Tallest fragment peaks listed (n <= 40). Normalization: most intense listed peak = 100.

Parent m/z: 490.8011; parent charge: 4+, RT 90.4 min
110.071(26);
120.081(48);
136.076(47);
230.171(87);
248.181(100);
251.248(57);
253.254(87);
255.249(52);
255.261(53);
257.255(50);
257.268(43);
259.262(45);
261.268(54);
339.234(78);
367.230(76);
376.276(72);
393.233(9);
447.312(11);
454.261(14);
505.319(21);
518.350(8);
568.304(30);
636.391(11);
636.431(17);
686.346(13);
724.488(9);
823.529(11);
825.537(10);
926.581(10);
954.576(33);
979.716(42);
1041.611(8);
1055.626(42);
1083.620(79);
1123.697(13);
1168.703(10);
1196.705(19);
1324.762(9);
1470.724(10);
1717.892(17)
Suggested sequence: (tmt)-K(tmt)HTEEIQFLK(tmt), strong, 95%
Modifications: a TMT 6/10/11-plex tag on the N-terminus, a TMT 6/10/11-plex tag on K1 and a TMT 6/10/11-plex tag on K10 | Mass error: -0.5 ppm | Neutral mass: 1959.175 Da
Identified fragments:
Imm-H: 110.071
Imm-F: 120.081
cleaved tag: 230.171
y1+: 376.276
y3+: 636.431
b2+: 724.488
b3+: 825.537
a4+: 926.581
b4+: 954.576
a5+: 1055.626
b5+: 1083.620
a6+: 1168.703
b6+: 1196.705
b7+: 1324.762

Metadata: The analysed material came from Mytilus galloprovincialis. Experimental condition: material: oocytes; multiplexed conditions: seawater control, DMSO 1.5 M, ethylene glycol 1.5 M, each cryoprotectant with flash freezing or monitored slow freezing; fraction: 6. Protease: trypsin. Measurements were performed with LTQ Orbitrap Elite as the instrument.